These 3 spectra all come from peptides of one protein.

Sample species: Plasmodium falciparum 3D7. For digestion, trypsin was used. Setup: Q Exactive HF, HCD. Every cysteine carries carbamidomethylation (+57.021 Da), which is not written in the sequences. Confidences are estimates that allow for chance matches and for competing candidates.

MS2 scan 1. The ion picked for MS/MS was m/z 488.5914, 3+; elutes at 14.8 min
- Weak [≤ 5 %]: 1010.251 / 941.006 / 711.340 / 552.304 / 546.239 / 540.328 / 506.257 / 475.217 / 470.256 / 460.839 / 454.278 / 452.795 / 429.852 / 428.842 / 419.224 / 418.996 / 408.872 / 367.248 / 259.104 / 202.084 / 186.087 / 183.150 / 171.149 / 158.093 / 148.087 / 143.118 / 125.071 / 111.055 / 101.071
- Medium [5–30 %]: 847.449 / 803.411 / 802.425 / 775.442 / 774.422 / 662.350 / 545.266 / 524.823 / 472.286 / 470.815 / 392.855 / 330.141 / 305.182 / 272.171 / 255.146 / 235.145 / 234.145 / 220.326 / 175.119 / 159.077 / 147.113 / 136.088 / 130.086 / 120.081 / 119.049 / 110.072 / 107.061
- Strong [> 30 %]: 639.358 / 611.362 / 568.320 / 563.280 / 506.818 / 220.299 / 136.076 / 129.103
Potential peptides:
1. RPLSNAYVGSNASK (99%)
Interpreted peaks: y1-H2O (129.103), y1-NH3 (130.086), imm. Y (136.076), y1 (147.113), int(NA-CO) (158.093), int(AS) (159.077), b3-H2O++ (175.119), int(NA) (186.087), int(SN) (202.084), y2 (234.145), int(GSN) (259.104), y3 (305.182), int(GSNA) (330.141), b3 (367.248), y4 (419.224), b4 (454.278), y5 (506.257), a5 (540.328), y6-H2O (545.266), y6 (563.280), b5 (568.320), a6 (611.362), b6 (639.358), y7 (662.350), a7 (774.422), b7 (802.425)

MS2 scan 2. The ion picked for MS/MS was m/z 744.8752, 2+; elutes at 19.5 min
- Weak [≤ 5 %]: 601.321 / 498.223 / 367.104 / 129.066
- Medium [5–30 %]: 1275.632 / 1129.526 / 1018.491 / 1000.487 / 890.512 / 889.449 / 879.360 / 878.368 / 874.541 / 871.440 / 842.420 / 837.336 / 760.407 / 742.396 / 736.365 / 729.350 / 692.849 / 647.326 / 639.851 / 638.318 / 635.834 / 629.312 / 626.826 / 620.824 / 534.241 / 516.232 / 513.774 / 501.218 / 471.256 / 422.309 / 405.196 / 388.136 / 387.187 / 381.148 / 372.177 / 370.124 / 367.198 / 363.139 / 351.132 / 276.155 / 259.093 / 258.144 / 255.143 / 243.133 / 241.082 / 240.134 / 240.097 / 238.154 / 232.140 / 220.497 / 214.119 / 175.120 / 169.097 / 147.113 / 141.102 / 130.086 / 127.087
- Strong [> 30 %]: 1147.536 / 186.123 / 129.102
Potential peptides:
1. NVKEEEILEEEK (99%)
Interpreted peaks: y1-H2O (129.102), y1-NH3 (130.086), y1 (147.113), a2 (186.123), b2 (214.119), int(EE-H2O) (241.082), int(EI) (243.133), y2-H2O (258.144), int(EE) (259.093), y2 (276.155), int(EEE-H2O) (370.124), int(EEI) (372.177), y3-H2O (387.187), int(EEE) (388.136), y3 (405.196), b4 (471.256), int(EEEI) (501.218), y4-H2O (516.232), y4 (534.241), y5-H2O (629.312), y10++ (638.318), y5 (647.326), precursor-NH3++ (736.365), y6-H2O (742.396), y6 (760.407), b7 (842.420), y7-H2O (871.440), y7 (889.449), y8-H2O (1000.487), y8 (1018.491), y9-H2O (1129.526), y9 (1147.536), y10 (1275.632)

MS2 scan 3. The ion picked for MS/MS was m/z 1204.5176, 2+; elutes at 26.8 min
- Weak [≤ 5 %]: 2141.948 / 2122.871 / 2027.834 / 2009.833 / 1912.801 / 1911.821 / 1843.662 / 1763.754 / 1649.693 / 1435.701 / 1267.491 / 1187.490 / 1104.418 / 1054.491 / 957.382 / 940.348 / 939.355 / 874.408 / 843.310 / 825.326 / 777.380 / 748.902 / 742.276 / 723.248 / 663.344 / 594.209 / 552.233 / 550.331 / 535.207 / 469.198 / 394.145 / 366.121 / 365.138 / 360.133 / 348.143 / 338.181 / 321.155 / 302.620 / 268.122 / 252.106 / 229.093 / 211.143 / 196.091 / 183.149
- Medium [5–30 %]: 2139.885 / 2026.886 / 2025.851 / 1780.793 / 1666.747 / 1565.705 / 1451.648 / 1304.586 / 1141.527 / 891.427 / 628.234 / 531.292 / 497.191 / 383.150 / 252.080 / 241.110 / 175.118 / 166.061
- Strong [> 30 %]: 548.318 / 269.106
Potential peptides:
1. MHNNMNTNFYSYNNDPIYR (99%)
Interpreted peaks: y1 (175.118), int(PI-CO) (183.149), int(PI) (211.143), int(NN) (229.093), a2 (241.110), b2 (269.106), y2-NH3 (321.155), y2 (338.181), int(NNM) (360.133), b3-H2O (365.138), b3-NH3 (366.121), b3 (383.150), a4 (469.198), b4 (497.191), y4-NH3 (531.292), y4 (548.318), b5 (628.234), y5 (663.344), b6 (742.276), y6 (777.380), b7-H2O (825.326), b7 (843.310), y7-NH3 (874.408), y7 (891.427), b8-H2O (939.355), b8-NH3 (940.348), b8 (957.382), y8 (1054.491), b9 (1104.418), y9 (1141.527), b10 (1267.491), y10 (1304.586), y11 (1451.648), y12 (1565.705), y13-NH3 (1649.693), y13 (1666.747), y14-NH3 (1763.754), y14 (1780.793), b15-NH3 (1843.662), y15 (1911.821), y16 (2025.851), y17-NH3 (2122.871), y17 (2139.885)

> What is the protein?
Ubiquitin-like protein, putative (PF3D7_0922100, Q8I2T2).